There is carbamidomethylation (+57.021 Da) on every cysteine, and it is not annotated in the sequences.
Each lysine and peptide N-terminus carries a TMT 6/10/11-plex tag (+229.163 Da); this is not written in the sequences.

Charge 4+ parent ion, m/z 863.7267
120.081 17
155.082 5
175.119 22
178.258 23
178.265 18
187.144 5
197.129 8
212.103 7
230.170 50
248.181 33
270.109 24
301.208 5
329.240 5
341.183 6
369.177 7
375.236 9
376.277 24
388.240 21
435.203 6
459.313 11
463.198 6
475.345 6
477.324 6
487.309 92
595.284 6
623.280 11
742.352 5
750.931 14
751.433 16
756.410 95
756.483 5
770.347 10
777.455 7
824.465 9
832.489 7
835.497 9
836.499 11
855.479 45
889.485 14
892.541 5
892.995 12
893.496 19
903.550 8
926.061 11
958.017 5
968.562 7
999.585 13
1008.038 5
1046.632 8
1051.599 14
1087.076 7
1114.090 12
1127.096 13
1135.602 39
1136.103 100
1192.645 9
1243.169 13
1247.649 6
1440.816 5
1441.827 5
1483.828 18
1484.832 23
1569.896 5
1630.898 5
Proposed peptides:
#1 SAVPGDVLTLPGTTEHFPFTRPLTLAELSR [90%]
Modified residues: only the fixed ones | Precursor mass error: +1.8 ppm | Bonds covered: 14 of 29 | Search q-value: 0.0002 | Observed mass: 3450.878 Da
Annotation:
120.081 17 imm F
155.082 5 int. PG
175.119 22 y1
178.258 23 none
178.265 18 none
187.144 5 none
197.129 8 int. VP
212.103 7 none
230.170 50 whole tag
248.181 33 none
270.109 24 int. PGD
301.208 5 none
329.240 5 none
341.183 6 none
369.177 7 int. VPGD
375.236 9 y3
376.277 24 none
388.240 21 b2
435.203 6 none
459.313 11 a3
463.198 6 none
475.345 6 none
477.324 6 none
487.309 92 b3
595.284 6 none
623.280 11 int. PGTTEH
742.352 5 none
750.931 14 y13^2
751.433 16 y13^2 iso1
756.410 95 b6
756.483 5 none
770.347 10 none
777.455 7 none
824.465 9 y14^2
832.489 7 none
835.497 9 none
836.499 11 none
855.479 45 b7
889.485 14 none
892.541 5 none
892.995 12 y15^2
893.496 19 y15^2 iso1
903.550 8 none
926.061 11 none
958.017 5 none
968.562 7 b8
999.585 13 y9
1008.038 5 y17^2
1046.632 8 none
1051.599 14 b9-H2O
1087.076 7 y19^2
1114.090 12 none
1127.096 13 y20-NH3^2
1135.602 39 y20^2
1136.103 100 y20^2 iso1
1192.645 9 none
1243.169 13 none
1247.649 6 none
1440.816 5 none
1441.827 5 none
1483.828 18 y13-NH3
1484.832 23 y13-NH3 iso1
1569.896 5 none
1630.898 5 y14-NH3

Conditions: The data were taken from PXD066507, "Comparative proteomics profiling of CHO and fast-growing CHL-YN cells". Organism: Cricetulus griseus. The sample: tmt channels: CHO-K1-IgG cells, CHL-YN-IgG cells, lung tissue (triplicates); fraction: 24. The digestion used trypsin. The instrument in this experiment was Orbitrap Fusion Lumos; ions were fragmented by HCD.